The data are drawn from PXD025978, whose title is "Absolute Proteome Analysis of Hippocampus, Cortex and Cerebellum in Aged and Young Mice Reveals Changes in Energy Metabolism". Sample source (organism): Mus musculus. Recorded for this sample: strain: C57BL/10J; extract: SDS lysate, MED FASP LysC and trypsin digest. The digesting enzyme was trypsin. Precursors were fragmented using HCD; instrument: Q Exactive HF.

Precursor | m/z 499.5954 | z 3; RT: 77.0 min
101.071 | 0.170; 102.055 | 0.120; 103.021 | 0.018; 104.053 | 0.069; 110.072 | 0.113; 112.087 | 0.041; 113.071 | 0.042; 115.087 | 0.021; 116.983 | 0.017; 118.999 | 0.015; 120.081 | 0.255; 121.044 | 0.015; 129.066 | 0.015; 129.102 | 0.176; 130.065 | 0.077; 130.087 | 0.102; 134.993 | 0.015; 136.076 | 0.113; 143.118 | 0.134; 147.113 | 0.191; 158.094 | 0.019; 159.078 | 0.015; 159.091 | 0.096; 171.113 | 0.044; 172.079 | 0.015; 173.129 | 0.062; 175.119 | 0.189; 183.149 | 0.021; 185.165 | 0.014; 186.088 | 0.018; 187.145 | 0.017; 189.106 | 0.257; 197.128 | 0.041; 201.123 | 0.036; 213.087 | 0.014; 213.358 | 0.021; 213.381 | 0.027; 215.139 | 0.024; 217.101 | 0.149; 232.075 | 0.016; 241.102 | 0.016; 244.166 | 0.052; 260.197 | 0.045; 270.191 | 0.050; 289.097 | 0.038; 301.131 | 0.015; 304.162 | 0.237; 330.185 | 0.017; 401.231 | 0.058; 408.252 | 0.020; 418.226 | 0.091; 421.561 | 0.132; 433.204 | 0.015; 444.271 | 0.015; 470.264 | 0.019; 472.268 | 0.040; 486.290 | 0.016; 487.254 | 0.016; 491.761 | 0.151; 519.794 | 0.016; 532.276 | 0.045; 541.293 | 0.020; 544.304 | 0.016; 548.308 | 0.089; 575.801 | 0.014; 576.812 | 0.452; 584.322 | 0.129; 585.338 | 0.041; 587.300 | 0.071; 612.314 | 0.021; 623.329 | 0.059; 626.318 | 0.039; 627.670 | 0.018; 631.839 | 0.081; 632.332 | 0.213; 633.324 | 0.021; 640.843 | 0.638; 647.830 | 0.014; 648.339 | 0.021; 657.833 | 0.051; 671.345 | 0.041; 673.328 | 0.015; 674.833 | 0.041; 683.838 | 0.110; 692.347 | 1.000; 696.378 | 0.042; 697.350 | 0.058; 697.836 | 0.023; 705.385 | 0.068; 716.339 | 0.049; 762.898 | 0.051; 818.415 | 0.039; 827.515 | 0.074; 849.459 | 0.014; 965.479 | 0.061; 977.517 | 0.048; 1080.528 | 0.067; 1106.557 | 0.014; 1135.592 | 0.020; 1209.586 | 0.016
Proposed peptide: LCQGLFFRVEER (confident, 99%)
Chemical formula: C67H105N19O18S
Precursor error: +2.5 ppm
Intensity explained: 61%
Protein match: Hypoxia up-regulated protein 1 (Hyou1, Q9JKR6)
Measured neutral mass: 1495.764 Da
Ion assignments: [(175.119, "y1+"), (304.162, "y2+"), (433.204, "y3+"), (532.276, "y4+"), (418.226, "y6++"), (491.761, "y7++"), (548.308, "y8++"), (576.812, "y9++"), (640.843, "y10++"), (692.347, "y11++"), (217.101, "b2+"), (158.094, "y1-NH3+"), (671.345, "y5-NH3+"), (818.415, "y6-NH3+"), (965.479, "y7-NH3+"), (1135.592, "y9-NH3+"), (631.839, "y10-H2O++"), (632.332, "y10-NH3++"), (683.838, "y11-NH3++"), (189.106, "a2+"), (143.118, "internal GL-CO"), (171.113, "internal GL"), (186.088, "internal QG"), (232.075, "internal CQ"), (289.097, "internal CQG"), (101.071, "immonium Q"), (102.055, "immonium E"), (112.087, "immonium R-NH3"), (120.081, "immonium F")]